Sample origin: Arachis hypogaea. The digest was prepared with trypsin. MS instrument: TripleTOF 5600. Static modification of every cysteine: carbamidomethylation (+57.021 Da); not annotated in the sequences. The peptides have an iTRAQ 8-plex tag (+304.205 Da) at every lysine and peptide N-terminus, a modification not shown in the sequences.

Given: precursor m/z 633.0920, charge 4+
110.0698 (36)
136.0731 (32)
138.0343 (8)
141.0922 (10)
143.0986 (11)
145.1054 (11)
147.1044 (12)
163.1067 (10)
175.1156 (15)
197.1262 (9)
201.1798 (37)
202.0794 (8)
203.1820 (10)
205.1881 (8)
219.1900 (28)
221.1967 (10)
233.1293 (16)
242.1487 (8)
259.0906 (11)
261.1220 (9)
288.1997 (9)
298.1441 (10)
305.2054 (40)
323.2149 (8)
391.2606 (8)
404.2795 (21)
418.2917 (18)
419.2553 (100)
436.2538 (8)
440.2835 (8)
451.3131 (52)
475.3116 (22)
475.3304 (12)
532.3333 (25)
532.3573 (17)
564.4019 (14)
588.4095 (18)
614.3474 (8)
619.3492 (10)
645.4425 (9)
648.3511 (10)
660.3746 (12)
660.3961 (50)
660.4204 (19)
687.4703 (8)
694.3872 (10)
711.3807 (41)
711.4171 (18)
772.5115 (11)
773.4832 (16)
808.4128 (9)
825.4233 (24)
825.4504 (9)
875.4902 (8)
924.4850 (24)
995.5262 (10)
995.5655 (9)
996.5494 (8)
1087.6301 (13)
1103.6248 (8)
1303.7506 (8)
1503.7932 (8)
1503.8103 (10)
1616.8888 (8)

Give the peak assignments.
y1 +R at 175.1156 | y2 +I at 288.1997 | y5 +PYY at 711.3807 | y6 +N at 825.4233 | y7 +V at 924.4850 | y8 +A at 995.5262 | b1 +N at 419.2553 | b2 +I at 532.3333 | b3 +Q at 660.3961 | b4 +I at 773.4832 | y6-NH3 at 808.4128 | a1 at 391.2606 | immonium Y at 136.0731

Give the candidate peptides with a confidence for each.
1. NIQIFADNSNLAVNPYYIR, probability 99%

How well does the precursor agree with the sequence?
With a calculated m/z of 633.0905, the error comes to +2.3 ppm.

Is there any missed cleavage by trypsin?
Count: 0.

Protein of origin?
Nicalin (Ahy_B03g068667, A0A445AAF9), residues 434 to 452 (other genes whose proteins hold it: 1).

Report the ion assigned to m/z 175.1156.
What appears at m/z 175.1156 is y1, namely the last residue (R), charge 1+.